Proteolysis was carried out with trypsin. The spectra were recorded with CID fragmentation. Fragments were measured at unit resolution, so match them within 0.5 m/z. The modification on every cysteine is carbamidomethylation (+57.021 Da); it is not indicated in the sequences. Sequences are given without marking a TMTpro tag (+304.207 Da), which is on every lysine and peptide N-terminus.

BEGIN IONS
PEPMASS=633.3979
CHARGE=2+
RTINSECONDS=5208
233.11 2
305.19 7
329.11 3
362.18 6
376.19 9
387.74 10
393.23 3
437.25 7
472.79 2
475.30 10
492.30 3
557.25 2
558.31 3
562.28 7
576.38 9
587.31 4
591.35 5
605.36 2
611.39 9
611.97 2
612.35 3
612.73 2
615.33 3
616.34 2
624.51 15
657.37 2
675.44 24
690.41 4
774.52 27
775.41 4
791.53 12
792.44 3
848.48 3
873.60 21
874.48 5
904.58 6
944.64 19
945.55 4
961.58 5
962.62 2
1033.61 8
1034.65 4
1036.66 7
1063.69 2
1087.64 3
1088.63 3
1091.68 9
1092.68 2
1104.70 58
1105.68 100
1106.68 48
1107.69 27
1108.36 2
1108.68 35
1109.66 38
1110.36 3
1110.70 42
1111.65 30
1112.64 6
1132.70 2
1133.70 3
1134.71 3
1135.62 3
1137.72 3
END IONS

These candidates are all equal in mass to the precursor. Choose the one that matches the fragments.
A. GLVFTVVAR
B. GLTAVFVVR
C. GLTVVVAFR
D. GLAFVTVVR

C fits best. Matched b and y fragment ions: 5 for A, 7 for B, 14 for C and 6 for D.

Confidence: 0.99
Peaks accounted for: 305.19 y2-NH3, 362.18 b1, 376.19 y3-NH3, 393.23 y3, 475.30 b2, 492.30 y4, 558.31 b3-H2O, 576.38 b3, 591.35 y5, 624.51 p-H2O^2, 657.37 b4-H2O, 675.44 b4, 690.41 y6, 774.52 b5, 775.41 b5 13C, 791.53 y7, 792.44 y7 13C, 873.60 b6, 874.48 b6 13C, 904.58 y8, 944.64 b7, 945.55 b7 13C, 1063.69 a8, 1091.68 b8, 1092.68 b8 13C